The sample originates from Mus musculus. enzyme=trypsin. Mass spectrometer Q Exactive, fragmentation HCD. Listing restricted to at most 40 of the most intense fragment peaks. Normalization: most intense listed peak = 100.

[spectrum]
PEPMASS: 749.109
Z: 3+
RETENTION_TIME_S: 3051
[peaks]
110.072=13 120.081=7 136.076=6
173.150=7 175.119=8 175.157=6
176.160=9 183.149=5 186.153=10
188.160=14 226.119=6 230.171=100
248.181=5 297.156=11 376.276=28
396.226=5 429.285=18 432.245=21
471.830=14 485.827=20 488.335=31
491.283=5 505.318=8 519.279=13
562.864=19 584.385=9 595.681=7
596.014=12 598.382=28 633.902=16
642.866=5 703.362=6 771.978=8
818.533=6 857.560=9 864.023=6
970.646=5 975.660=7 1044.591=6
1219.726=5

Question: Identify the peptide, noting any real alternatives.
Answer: [+229.1629]-W[+15.9949]SPSPLIEDLK[+229.1629]EK[+229.1629]
Probability: 90%

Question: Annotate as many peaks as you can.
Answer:
ion	m/z
y(1) +K[+229.1629]	376.276
y(2) +E	505.318
y(4) +LK[+229.1629]	975.660
y(4)++	488.335
y(6) +ED	1219.726
y(9)++ +PLI	771.978
y(11)++ +PS	864.023
b(1) +[+229.1629]-W[+15.9949]	432.245
b(2) +S	519.279
b(4) +PS	703.362
a(2)	491.283
tag ion	230.171

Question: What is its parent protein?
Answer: Acyl-CoA dehydrogenase family member 10 (Acad10, Q8K370), residues 695 to 707 (other genes whose proteins hold it: 1).

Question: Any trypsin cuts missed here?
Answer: After K11; 1 in total.